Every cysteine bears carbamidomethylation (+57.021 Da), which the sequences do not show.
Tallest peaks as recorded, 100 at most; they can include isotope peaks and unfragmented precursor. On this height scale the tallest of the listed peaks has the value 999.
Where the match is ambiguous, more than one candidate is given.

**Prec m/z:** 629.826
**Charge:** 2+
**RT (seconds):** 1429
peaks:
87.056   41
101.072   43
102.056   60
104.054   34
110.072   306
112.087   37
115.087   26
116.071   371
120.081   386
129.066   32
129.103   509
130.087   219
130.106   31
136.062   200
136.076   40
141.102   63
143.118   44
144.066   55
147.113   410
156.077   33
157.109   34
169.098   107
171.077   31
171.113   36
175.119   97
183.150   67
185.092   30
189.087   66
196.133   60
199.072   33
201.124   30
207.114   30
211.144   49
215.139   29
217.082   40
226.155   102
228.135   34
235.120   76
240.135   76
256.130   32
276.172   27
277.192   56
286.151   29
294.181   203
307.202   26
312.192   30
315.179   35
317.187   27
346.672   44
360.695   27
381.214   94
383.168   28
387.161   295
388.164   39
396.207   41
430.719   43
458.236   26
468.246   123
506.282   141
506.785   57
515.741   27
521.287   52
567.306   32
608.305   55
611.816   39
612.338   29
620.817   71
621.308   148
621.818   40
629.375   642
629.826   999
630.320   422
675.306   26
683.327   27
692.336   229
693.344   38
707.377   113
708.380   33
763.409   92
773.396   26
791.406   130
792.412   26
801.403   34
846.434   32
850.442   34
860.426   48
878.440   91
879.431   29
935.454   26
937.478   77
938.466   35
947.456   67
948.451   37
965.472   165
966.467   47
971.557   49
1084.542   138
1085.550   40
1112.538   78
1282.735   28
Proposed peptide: RTEAYAVSSFK (99%)
Cleavages seen: 6 of 10 | Peptide ends: one end was not made by the enzyme | Residues whose order the peaks leave open: R1-A4, Y5-A6
Fragment assignments: 102.056 = imm. E, 112.087 = imm. R-NH3, 120.081 = imm. F, 129.103 = y1-H2O, 130.087 = y1-NH3, 130.106 = y1-H2O M+1, 136.076 = imm. Y, 147.113 = y1, 276.172 = y2-H2O, 294.181 = y2, 346.672 = b6²⁺, 381.214 = y3, 396.207 = b7²⁺, 430.719 = b8-H2O²⁺, 458.236 = b4, 468.246 = y4, 620.817 = precursor-H2O²⁺, 629.826 = precursor²⁺, 675.306 = b6-NH3, 692.336 = b6, 693.344 = b6 M+1, 763.409 = a7, 773.396 = b7-H2O, 791.406 = b7, 792.412 = b7 M+1, 850.442 = a8, 860.426 = b8-H2O, 878.440 = b8, 937.478 = a9, 947.456 = b9-H2O, 965.472 = b9, 966.467 = b9 M+1, 1084.542 = y10-H2O, 1085.550 = y10-H2O M+1, 1112.538 = b10

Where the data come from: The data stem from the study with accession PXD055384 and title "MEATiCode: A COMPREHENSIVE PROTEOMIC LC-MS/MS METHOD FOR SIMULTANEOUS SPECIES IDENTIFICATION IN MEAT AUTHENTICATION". The study develops a proteomic LC-MS/MS workflow and a database of species-specific peptides to identify beef, pork, chicken, lamb and other species in raw, processed and cooked meat products for fraud detection. Only one run, a meat mixture, is in this dataset. Experimental condition: extract: ammonium bicarbonate protein extract, tryptic digest. enzyme=trypsin. Which instrument and fragmentation? Q Exactive and HCD.